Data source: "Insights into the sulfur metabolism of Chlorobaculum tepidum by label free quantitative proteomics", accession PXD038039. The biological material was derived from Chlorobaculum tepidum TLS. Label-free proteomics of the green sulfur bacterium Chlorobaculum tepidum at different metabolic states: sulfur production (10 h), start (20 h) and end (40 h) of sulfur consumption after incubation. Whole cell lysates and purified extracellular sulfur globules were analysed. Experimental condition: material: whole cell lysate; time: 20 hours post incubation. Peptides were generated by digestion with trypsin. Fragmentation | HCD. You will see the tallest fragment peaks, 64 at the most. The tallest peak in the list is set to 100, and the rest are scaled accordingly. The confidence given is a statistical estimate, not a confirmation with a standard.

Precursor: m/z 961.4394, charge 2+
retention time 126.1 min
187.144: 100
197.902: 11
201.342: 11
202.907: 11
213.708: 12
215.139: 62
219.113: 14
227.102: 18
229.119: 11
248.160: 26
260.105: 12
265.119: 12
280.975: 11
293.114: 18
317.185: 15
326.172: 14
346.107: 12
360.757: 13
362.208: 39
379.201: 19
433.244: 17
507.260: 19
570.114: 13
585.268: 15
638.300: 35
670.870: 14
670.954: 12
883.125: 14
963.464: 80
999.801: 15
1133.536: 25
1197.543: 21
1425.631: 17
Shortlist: {"TIFAYESM[Oxidation]PEVMQMTK": 0.99}
PTMs: oxidation on M8 | Precursor mass error: -1.5 ppm | Share of listed intensity explained: 78% | Bonds covered: 9 of 15 | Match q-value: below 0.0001 | Precursor neutral mass: 1920.864 Da
Fragment ions: 248.160 (y2+), 379.201 (y3+), 507.260 (y4+), 638.300 (y5+), 963.464 (y8+), 1197.543 (y10+), 215.139 (b2+), 362.208 (b3+), 433.244 (b4+), 1133.536 (y10-CH4SO+), 1425.631 (y12-CH4SO+), 187.144 (a2+), 219.113 (int(FA)), 227.102 (int(PE)), 229.119 (int(EV)), 260.105 (int(MQ)), 265.119 (int(YE-CO)), 293.114 (int(YE)), 326.172 (int(PEV)), 585.268 (int(PEVMQ))